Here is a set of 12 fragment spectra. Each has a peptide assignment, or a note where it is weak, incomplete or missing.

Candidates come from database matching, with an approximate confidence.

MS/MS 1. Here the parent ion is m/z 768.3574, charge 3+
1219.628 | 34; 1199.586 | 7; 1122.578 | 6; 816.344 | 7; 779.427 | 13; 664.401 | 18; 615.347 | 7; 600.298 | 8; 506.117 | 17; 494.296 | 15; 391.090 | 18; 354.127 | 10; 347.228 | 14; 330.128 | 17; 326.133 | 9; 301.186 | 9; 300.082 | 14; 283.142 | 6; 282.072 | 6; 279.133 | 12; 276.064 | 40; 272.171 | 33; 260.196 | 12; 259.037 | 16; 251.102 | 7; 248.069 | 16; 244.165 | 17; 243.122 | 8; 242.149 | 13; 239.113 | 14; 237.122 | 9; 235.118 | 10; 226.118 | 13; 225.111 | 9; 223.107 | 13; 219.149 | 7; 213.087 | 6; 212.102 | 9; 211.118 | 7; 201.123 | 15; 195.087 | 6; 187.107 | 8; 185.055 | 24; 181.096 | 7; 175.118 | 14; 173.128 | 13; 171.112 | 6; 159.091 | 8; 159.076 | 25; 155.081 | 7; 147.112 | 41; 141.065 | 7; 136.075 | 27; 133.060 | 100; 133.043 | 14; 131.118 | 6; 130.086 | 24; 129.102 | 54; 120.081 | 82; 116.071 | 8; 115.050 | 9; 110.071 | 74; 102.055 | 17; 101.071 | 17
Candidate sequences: {"DC[Carbamidomethyl]DDVLQTHPSGAQN[Deamidated]GIFSIK": "99%"}
Protein's organism: Rattus norvegicus; Neutral mass: 2302.050 Da; Order not shown by the fragments: D1-C2, V5-H9, S11-Q14, G16-I17
Matched peaks: Imm-F at 120.081; Imm-H at 110.071; y1-H2O at 129.102; y1 at 147.112; b2 at 276.064; y12 at 1219.628; y1-NH3 at 130.086; y6 at 664.401; b3 at 391.090; Imm-Q at 101.071; b4 at 506.117; DDV internal at 330.128; a2 at 248.069; y4 at 494.296; y3 at 347.228; Imm-C(cam) at 133.043; y7 at 779.427; y2 at 260.196; y11 at 1122.578

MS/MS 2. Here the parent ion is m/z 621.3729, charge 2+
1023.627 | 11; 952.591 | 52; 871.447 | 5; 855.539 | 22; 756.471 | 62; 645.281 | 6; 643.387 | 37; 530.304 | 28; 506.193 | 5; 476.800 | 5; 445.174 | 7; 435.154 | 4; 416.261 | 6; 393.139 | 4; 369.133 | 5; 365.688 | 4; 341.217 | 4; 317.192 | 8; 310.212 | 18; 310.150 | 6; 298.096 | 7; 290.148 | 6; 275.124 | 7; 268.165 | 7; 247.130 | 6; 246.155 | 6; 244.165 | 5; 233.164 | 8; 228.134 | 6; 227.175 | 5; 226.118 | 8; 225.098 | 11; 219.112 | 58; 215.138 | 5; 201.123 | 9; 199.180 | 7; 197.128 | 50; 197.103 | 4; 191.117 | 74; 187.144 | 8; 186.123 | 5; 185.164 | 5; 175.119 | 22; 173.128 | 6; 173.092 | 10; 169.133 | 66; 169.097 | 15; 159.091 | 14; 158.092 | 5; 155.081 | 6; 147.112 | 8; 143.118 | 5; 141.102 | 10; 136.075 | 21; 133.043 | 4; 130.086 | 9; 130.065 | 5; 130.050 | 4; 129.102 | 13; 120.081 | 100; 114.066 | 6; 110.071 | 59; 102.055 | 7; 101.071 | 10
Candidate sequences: {"AFAPVLLNVAAR": "99%"}
Protein's organism: Rattus norvegicus; Neutral mass: 1240.731 Da; Cleavage: one end was not made by the enzyme; Order not shown by the fragments: A1-F2
Matched peaks: Imm-F at 120.081; a2 at 191.117; PV-CO internal at 169.133; y7 at 756.471; b2 at 219.112; y9 at 952.591; PV internal at 197.128; y6 at 643.387; y5 at 530.304; y1 at 175.119; y8 at 855.539; PVL internal at 310.212; AP internal at 169.097; y10 at 1023.627; AP-CO internal at 141.102; y3 at 317.192; LL-CO internal at 199.180; APV internal at 268.165; y2 at 246.155; LN internal at 228.134; y4 at 416.261; b3 at 290.148; y9++ at 476.800; LL internal at 227.175; y1-NH3 at 158.092; LLN internal at 341.217

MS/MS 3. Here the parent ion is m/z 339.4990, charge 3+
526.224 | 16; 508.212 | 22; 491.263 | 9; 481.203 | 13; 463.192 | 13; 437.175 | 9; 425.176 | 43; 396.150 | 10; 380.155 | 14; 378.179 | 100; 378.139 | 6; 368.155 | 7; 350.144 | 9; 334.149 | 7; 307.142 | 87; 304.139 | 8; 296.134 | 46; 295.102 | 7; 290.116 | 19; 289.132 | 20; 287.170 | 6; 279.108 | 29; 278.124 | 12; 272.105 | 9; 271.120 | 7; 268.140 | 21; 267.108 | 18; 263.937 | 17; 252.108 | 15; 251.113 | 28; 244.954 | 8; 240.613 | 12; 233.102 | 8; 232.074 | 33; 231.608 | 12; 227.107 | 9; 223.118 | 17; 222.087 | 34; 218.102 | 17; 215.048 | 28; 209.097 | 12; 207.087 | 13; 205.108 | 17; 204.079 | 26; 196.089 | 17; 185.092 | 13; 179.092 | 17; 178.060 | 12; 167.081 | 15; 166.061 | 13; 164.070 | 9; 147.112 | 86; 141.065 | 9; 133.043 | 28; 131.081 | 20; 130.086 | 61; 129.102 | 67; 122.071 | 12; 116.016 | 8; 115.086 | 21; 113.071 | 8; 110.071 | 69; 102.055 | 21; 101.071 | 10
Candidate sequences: {"[Carbamidomethyl]-THETLAC[Carbamidomethyl]K": "65%", "TH[Carbamidomethyl]ETLAC[Carbamidomethyl]K": "10%"}
The fragments leave the site open.
Neutral mass: 1015.475 Da
Matched peaks (top candidate): y3 at 378.179; y2 at 307.142; y1 at 147.112; Imm-H at 110.071; y1-H2O at 129.102; y1-NH3 at 130.086; b2 at 296.134; b3 at 425.176; AC[Carbamidomethyl] internal at 232.074; Imm-C(cam) at 133.043; AC[Carbamidomethyl]-CO internal at 204.079; b4-H2O at 508.212; a2 at 268.140; Imm-E at 102.055; y2-H2O at 289.132; a1 at 131.081; y2-NH3 at 290.116; HE internal at 267.108; b4 at 526.224; b2-H2O at 278.124; y4 at 491.263; HET-H2O internal at 350.144; HET internal at 368.155

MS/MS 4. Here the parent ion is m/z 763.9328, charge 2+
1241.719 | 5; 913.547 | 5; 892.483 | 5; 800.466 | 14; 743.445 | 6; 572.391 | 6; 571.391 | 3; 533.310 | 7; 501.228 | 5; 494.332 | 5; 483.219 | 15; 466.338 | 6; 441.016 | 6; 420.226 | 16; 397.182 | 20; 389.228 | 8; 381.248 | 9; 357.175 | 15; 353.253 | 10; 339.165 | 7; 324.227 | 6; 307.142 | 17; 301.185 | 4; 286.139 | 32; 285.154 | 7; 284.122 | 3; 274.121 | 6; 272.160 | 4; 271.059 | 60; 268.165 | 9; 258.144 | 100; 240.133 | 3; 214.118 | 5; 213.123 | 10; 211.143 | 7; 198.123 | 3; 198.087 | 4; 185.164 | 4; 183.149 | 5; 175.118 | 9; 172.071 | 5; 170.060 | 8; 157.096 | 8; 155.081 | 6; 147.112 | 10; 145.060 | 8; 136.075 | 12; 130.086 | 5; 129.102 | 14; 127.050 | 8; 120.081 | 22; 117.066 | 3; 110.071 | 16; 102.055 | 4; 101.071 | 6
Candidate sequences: {"[Carbamidomethyl]-DIASGLIGPLILC[Carbamidomethyl]K": "65%", "D[Carbamidomethyl]IASGLIGPLILC[Carbamidomethyl]K": "5%"}
The fragments leave the site open.
Neutral mass: 1525.851 Da
Matched peaks (top candidate): a2 at 258.144; b2 at 286.139; y2 at 307.142; y3 at 420.226; b5-H2O at 483.219; b3 at 357.175; y7 at 800.466; y1-H2O at 129.102; y1 at 147.112; IGP internal at 268.165; LIGP internal at 381.248; a1 at 145.060; PL internal at 211.143; b3-H2O at 339.165; y4 at 533.310; LC[Carbamidomethyl] internal at 274.121; y6 at 743.445; PLI internal at 324.227; GP internal at 155.081; y12 at 1241.719; y1-NH3 at 130.086; b5 at 501.228; y8 at 913.547; PL-CO internal at 183.149; IAS internal at 272.160

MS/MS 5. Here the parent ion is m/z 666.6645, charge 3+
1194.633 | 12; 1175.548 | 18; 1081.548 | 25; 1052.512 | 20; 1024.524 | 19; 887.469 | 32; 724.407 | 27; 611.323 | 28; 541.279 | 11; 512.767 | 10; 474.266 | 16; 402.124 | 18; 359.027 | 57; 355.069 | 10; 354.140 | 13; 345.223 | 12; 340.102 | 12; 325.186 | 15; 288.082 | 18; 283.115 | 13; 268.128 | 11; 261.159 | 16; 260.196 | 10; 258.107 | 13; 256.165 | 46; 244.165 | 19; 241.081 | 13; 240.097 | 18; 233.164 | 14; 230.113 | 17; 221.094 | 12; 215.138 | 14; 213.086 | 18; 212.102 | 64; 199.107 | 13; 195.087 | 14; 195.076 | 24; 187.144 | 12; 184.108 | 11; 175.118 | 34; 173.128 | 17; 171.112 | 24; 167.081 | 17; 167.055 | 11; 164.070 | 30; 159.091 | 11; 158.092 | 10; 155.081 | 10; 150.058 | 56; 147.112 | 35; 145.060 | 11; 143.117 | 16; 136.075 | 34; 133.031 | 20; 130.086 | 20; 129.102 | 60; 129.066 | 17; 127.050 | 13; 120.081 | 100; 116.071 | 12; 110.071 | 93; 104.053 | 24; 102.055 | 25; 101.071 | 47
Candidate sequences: {"QENPTSFLGHYLHEVAR": "99%"}
Protein's organism: Rattus norvegicus; Neutral mass: 1996.972 Da; Cleavage: one end was not made by the enzyme; Order not shown by the fragments: Q1-E2, N3-F7, V15-A16
Matched peaks: Imm-F at 120.081; Imm-H at 110.071; a1 at 101.071; Imm-Y at 136.075; y1 at 175.118; y7 at 887.469; y5 at 611.323; y6 at 724.407; y9 at 1081.548; Imm-E at 102.055; y8 at 1024.524; b2-H2O at 240.097; a2 at 230.113; y4 at 474.266; b2-NH3 at 241.081; b3-H2O at 354.140; b2 at 258.107; y3 at 345.223; y10 at 1194.633; y9++ at 541.279; y8++ at 512.767; y1-NH3 at 158.092

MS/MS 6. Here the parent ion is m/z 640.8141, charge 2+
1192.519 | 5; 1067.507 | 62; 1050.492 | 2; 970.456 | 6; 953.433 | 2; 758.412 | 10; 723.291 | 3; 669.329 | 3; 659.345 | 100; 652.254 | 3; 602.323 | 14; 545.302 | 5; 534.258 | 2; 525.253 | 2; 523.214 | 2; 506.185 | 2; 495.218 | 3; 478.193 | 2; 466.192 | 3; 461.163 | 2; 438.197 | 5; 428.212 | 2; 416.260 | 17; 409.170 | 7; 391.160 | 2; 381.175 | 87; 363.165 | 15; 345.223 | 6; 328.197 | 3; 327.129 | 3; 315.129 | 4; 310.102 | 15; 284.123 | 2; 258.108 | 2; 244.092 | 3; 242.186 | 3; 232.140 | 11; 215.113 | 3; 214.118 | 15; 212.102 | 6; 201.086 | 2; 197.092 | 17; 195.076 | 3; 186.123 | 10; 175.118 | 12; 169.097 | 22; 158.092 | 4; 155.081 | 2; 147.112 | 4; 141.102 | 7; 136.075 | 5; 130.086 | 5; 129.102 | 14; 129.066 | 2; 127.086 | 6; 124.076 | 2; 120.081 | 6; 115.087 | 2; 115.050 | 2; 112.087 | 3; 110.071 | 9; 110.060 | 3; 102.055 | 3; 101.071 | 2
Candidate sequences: {"VNPDD[Dehydrated]VGGEALGR": "50%", "VNPD[Dehydrated]DVGGEALGR": "40%"}
The fragments leave the site open.
Neutral mass: 1279.614 Da
Matched peaks (top candidate): y7 at 659.345; y11 at 1067.507; y4 at 416.260; b2-NH3 at 197.092; b2 at 214.118; PDD[Dehydrated] internal at 310.102; y6 at 602.323; y1 at 175.118; y2 at 232.140; a2 at 186.123; y8 at 758.412; b4-NH3 at 409.170; y10 at 970.456; NP internal at 212.102; y3 at 345.223; y5 at 545.302; y1-NH3 at 158.092; GGEA internal at 315.129; a5 at 495.218; y2-NH3 at 215.113; PDD[Dehydrated]VG internal at 466.192; y3-NH3 at 328.197; Imm-R-NH3 at 112.087; Imm-E at 102.055; GGE internal at 244.092; NPD internal at 327.129; b5-NH3 at 506.185; y11++ at 534.258; y11-H2O++ at 525.253; y10-NH3 at 953.433; b5 at 523.214; EA internal at 201.086; GEA internal at 258.108; GG internal at 115.050

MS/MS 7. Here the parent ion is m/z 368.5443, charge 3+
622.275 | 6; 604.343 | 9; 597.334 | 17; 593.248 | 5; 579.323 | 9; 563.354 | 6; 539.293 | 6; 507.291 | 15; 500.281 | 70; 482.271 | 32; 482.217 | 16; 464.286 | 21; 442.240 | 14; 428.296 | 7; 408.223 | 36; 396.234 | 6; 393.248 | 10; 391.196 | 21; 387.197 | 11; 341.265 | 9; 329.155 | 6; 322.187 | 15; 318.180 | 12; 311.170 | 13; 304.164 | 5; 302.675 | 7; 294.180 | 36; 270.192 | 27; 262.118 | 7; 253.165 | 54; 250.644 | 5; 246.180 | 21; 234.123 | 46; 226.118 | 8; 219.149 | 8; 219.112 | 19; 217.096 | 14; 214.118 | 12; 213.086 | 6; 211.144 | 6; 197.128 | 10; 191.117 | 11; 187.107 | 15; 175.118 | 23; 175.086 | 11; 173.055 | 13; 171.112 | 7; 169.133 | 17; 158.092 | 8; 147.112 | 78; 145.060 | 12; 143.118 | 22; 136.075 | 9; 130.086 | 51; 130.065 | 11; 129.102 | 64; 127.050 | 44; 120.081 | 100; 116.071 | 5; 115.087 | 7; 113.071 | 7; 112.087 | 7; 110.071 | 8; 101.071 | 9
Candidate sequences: {"KIPGNSNFVK": "30%", "KSFQLPVER": "25%"}
More than one sequence is compatible with the scan.
Neutral mass: 1102.611 Da
Matched peaks (top candidate): Imm-F at 120.081; y1 at 147.112; y1-H2O at 129.102; y1-NH3 at 130.086; y2 at 246.180; b6 at 597.334; y4 at 507.291; y3++ at 197.128; y3 at 393.248; b6-H2O at 579.323

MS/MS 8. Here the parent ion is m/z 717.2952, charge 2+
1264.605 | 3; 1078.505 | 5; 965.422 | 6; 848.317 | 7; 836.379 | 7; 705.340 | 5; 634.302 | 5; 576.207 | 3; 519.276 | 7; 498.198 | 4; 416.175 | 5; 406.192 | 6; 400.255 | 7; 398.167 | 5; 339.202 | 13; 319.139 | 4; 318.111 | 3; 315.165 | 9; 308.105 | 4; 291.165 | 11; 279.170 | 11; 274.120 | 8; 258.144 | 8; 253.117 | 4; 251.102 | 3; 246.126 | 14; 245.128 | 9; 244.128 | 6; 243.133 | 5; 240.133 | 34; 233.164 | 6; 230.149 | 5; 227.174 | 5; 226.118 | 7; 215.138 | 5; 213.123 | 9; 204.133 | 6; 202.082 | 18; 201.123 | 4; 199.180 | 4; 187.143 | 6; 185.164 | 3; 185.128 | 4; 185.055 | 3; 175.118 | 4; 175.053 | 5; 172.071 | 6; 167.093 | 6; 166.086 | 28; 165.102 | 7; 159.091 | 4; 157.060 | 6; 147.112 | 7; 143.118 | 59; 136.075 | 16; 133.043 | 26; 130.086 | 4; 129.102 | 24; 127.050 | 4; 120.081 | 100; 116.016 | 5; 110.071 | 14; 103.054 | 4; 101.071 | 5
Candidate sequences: {"GDKDC[Carbamidomethyl]TGNFC[Carbamidomethyl]LF": "85%"}
Neutral mass: 1432.576 Da; Cleavage: one end was not made by the enzyme; Order not shown by the fragments: G1-D4, T6-N8
Matched peaks: Imm-F at 120.081; y1 at 166.086; Imm-C(cam) at 133.043; y2 at 279.170; b8 at 848.317; b4 at 416.175; b4-H2O at 398.167; GNF internal at 319.139; b9++ at 498.198; b5 at 576.207

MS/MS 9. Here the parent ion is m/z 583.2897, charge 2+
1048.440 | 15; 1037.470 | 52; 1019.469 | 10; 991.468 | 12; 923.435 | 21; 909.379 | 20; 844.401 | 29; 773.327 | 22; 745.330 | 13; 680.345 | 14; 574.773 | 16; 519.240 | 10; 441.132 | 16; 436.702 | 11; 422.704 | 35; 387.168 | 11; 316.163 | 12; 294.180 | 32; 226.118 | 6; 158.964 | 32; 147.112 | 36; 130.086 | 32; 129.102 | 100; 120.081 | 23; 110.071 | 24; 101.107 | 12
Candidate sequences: {"KNNEQHVFK, carrying a sodium ion in place of a proton (+21.982 Da) at an undetermined site": "90%"}
Neutral mass: 1164.565 Da
Matched peaks: y1-H2O at 129.102; y8 at 1037.470; y1 at 147.112; y1-NH3 at 130.086; y2 at 294.180; Imm-H at 110.071; Imm-F at 120.081; b6 at 773.327; y7 at 923.435; precursor-NH3++ at 574.773; a6 at 745.330; a1 at 101.107; a8 at 991.468; b7++ at 436.702; b6++ at 387.168; y8++ at 519.240; b8 at 1019.469; b2-NH3 at 226.118

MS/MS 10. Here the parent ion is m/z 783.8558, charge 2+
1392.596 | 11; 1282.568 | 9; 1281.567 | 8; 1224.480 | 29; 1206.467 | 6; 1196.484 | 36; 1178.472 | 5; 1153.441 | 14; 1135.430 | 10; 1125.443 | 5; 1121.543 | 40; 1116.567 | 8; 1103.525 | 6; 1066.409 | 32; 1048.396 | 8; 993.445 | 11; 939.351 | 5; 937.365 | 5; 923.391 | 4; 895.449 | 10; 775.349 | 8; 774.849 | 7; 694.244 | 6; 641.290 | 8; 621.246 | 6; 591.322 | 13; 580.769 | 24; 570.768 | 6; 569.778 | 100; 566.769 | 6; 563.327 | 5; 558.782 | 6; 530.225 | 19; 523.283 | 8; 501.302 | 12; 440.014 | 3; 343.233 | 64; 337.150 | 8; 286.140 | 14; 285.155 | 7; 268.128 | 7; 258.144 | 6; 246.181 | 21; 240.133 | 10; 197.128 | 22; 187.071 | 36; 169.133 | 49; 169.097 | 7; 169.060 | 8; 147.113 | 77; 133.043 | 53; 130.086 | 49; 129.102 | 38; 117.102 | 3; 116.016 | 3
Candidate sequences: {"EGVC[Carbamidomethyl]PEGSIDSAPVK with a sodium ion in place of a proton (+21.982 Da) (unlocalised)": "90%"}
Neutral mass: 1565.697 Da
Matched peaks: y1 at 147.113; y3 at 343.233; Imm-C(cam) at 133.043; y1-NH3 at 130.086; PV-CO internal at 169.133; y11 at 1121.543; y1-H2O at 129.102; a12 at 1196.484; b2 at 187.071; b10 at 1066.409; b12 at 1224.480; PV internal at 197.128; y2 at 246.181; b3 at 286.140; b11 at 1153.441; y5 at 501.302; y9 at 895.449; b11-H2O at 1135.430; y12 13C at 1282.568; y12++ at 641.290; precursor-NH3++ at 775.349; b2-H2O at 169.060; b10-H2O at 1048.396; y12 at 1281.567; precursor-H2O++ at 774.849; b3-H2O at 268.128; AP internal at 169.097; b12-H2O at 1206.467; a3 at 258.144; y11-H2O at 1103.525; PEGSID[Cation:Na] internal at 621.246; a11 at 1125.443

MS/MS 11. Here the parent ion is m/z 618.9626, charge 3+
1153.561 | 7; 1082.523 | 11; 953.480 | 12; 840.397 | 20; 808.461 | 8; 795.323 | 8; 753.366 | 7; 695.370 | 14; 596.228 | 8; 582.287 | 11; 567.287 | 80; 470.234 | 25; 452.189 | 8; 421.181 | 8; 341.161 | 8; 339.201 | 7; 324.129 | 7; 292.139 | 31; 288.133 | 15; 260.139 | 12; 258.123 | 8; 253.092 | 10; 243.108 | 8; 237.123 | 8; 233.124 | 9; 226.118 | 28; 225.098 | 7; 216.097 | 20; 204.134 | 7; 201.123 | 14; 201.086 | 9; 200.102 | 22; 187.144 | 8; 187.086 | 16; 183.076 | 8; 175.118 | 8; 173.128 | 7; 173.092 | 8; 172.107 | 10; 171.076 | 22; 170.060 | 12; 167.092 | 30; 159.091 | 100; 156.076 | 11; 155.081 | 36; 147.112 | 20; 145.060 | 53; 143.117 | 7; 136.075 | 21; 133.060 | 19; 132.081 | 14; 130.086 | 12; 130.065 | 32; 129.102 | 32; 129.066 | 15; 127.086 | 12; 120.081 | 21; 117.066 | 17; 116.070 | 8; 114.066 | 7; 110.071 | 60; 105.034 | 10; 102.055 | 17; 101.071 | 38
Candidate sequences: {"SGAQATWAELSWPH[Carbamidomethyl]EK": "60%", "SGAQATWAELSWPHE[Carbamidomethyl]K": "15%"}
The fragments leave the site open.
Neutral mass: 1853.866 Da
Matched peaks (top candidate): Imm-W at 159.091; y4 at 567.287; Imm-H at 110.071; b2 at 145.060; Imm-Q at 101.071; y1-H2O at 129.102; y3 at 470.234; b3 at 216.097; y1 at 147.112; y6 at 840.397; Imm-E at 102.055; a2 at 117.066; y1-NH3 at 130.086; y7 at 953.480; y8 at 1082.523; PH[Carbamidomethyl]E internal at 421.181; y9 at 1153.561; y5 at 753.366

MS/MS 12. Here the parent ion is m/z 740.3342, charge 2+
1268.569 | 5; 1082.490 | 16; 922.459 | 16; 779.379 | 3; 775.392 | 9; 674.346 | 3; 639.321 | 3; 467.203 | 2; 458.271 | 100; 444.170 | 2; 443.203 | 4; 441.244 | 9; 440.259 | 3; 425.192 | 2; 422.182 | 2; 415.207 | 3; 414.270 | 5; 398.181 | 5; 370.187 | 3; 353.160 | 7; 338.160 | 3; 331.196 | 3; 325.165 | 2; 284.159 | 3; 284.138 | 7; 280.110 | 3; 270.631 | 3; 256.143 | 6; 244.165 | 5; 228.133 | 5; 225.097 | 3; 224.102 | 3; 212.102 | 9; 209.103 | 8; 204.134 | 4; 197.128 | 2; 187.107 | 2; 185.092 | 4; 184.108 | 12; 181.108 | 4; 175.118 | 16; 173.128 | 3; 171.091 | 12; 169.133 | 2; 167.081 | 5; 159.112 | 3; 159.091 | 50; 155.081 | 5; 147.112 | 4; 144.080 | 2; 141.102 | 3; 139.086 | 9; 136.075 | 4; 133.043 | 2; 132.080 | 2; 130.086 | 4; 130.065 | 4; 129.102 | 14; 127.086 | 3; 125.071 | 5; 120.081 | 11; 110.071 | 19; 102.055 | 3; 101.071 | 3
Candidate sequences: {"[Carbamidomethyl]-GPWC[Carbamidomethyl]FTTDPSVR": "70%"}
Neutral mass: 1478.654 Da
Matched peaks: y4 at 458.271; Imm-W at 159.091; y9 at 1082.490; y8 at 922.459; y1 at 175.118; a2 at 184.108; Imm-F at 120.081; b2 at 212.102; y7 at 775.392; y4-NH3 at 441.244; PW internal at 284.138; PW-CO internal at 256.143; b3 at 398.181; y10 at 1268.569; PS-H2O internal at 167.081; PS internal at 185.092; a3 at 370.187; y6 at 674.346; SV-CO internal at 159.112; y4-H2O at 440.259; PSV internal at 284.159; Imm-C(cam) at 133.043; PWC[Carbamidomethyl] internal at 444.170; SV internal at 187.107

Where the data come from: The sample was obtained from Rattus norvegicus. Scent marks, urine or clitoral gland extracts diluted in 25 mM ammonium bicarbonate, in-solution trypsin digestion; nanoLC C18 (50 cm) 3-40% acetonitrile gradient, Q Exactive or Q Exactive HF, DDA top-10 HCD, label-free quantification. Protein digestion was performed with trypsin.